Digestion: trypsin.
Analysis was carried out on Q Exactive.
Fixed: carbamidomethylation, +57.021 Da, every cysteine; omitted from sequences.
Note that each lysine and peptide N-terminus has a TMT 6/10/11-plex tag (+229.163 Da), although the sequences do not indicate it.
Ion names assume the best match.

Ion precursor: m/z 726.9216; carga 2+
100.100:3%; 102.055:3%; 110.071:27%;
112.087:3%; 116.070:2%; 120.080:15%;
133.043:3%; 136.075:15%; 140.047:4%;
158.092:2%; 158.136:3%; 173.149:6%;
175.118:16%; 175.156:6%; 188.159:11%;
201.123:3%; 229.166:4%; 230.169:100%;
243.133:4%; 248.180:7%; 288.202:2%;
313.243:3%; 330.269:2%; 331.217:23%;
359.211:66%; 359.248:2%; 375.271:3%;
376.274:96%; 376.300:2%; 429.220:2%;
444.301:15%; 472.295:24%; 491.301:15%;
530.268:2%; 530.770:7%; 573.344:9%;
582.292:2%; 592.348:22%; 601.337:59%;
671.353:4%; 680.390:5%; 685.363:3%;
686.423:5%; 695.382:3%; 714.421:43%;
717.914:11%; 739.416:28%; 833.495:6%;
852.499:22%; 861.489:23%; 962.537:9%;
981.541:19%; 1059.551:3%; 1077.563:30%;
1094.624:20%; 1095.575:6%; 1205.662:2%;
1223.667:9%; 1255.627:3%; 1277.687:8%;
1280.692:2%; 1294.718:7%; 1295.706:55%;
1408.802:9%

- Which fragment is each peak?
  376.274: y1 +K, 491.301: y2 +D, 592.348: y3 +T, 739.416: y4 +F, 852.499: y5 +L, 981.541: y6 +E, 1094.624: y7 +I, 359.211: b1 +E, 472.295: b2 +I, 601.337: b3 +E, 714.421: b4 +L, 861.489: b5 +F, 962.537: b6 +T, 1077.563: b7 +D, 359.248: y1-NH3, 1059.551: b7-H2O, 331.217: a1, 444.301: a2, 573.344: a3, 686.423: a4, 833.495: a5, 717.914: parent-H2O^2, 243.133: internal IE, 102.055: imm E, 120.080: imm F, 230.169: intact tag

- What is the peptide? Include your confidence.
  EIELFTDK - 0.99

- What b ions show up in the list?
  b1, b2, b3, b4, b5, b6 and b7.

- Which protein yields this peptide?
  C-type lectin domain-containing protein (NEMVEDRAFT_v1g198924, A7RLP1), residues 371 to 378.

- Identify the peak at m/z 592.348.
  Peak m/z 592.348 -> y3: the last 3 residues (TDK), charge 1+.

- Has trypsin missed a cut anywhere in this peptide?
  Missed cleavages: none.